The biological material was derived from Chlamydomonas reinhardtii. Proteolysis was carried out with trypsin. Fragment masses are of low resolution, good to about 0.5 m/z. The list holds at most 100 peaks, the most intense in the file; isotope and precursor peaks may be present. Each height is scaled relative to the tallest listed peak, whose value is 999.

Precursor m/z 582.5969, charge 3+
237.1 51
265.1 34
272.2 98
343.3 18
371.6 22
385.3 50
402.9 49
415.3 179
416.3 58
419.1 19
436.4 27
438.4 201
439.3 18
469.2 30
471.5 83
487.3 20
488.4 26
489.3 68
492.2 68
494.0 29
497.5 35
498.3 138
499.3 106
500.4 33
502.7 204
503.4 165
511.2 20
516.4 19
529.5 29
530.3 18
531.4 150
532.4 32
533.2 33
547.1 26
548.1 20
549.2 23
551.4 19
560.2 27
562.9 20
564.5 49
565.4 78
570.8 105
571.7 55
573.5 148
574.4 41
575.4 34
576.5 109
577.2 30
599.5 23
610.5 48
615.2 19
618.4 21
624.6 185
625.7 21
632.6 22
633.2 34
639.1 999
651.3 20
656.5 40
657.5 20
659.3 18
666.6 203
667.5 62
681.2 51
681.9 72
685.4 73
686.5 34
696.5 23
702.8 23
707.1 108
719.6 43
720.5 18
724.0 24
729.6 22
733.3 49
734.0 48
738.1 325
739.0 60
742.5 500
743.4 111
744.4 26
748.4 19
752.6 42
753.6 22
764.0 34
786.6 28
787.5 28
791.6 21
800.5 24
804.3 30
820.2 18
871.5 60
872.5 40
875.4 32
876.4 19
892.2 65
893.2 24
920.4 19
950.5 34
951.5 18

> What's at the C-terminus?
R, arginine.

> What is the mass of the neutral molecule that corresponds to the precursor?
Taking the proton mass 1.00728 off the m/z and then multiplying by 3 gives 1744.769 Da.

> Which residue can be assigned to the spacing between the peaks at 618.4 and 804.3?
Difference 185.9, in line with tryptophan (W) (residue mass 186.1).

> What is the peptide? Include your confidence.
GHHGGGDWAEGWNLPR, probability 99%

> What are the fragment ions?
272.2 (y2), 385.3 (y3), 438.4 (b9^2), 502.7 (b10^2), 503.4 (b6), 531.4 (b11^2), 618.4 (b7), 624.6 (b12^2), 685.4 (y5), 686.5 (y5 iso1), 738.1 (b14^2), 742.5 (y6), 743.4 (y6 iso1), 804.3 (b8), 871.5 (y7), 872.5 (y7 iso1), 875.4 (b9), 876.4 (b9 iso1)

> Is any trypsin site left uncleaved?
It has none.